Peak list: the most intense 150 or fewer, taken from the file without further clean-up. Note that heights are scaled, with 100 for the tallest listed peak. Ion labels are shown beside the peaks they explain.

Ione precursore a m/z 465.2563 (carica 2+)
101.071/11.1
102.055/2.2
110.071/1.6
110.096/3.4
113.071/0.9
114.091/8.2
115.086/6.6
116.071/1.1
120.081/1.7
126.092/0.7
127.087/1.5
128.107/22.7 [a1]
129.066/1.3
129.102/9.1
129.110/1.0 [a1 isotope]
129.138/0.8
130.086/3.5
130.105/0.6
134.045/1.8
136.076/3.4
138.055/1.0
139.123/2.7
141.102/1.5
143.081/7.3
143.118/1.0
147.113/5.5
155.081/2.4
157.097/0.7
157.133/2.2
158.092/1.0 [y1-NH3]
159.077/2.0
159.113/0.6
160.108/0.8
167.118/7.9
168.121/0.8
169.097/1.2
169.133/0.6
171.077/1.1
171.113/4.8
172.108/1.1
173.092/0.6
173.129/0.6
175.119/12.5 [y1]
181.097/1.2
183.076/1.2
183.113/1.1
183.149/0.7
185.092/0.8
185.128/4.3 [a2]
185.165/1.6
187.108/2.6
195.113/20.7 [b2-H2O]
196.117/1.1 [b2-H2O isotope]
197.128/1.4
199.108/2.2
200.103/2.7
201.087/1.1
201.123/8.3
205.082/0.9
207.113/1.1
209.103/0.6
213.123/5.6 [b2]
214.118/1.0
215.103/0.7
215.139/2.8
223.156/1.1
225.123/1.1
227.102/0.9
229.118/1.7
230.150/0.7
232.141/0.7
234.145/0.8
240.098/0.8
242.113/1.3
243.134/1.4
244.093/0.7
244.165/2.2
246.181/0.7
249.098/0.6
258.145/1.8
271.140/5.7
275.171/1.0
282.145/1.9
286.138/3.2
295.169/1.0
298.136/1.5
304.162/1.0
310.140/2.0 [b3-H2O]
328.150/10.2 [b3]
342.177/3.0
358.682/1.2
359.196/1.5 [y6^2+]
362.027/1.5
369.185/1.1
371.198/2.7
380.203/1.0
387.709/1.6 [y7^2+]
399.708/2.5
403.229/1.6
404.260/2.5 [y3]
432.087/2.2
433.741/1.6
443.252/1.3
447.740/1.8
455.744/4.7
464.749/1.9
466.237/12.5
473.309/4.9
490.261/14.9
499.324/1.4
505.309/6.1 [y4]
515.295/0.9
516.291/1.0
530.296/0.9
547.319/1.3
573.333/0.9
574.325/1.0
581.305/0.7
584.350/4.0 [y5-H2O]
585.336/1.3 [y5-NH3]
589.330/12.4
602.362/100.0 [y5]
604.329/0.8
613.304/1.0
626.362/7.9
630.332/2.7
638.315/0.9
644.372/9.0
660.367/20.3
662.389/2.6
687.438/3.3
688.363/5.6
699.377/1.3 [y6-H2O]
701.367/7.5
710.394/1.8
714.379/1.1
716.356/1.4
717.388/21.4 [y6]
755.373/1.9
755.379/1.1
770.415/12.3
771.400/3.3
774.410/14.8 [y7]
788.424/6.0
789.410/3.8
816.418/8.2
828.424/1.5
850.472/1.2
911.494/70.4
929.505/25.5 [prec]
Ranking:
  (ac)-LGDPTTKR (85%)
Formula: C39H68N12O14 | Calculated monoisotopic mass: 928.4978 Da | Mass error: +0.3 ppm | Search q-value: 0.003 | Residues whose order the peaks leave open: T6-K7

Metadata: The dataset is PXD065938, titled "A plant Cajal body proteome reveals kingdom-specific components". Species sampled: Nicotiana benthamiana. Sample details: material: leaf nuclear fractions and isolated Cajal bodies; extract: fluorescence-activated sorted nuclei and particles, crosslink reversed; method: label-free, Orbitrap Exploris 480, top20 HCD; pooled peak list. Digestion enzyme: trypsin. Charge deconvolution was applied to those fragments whose charge was readable.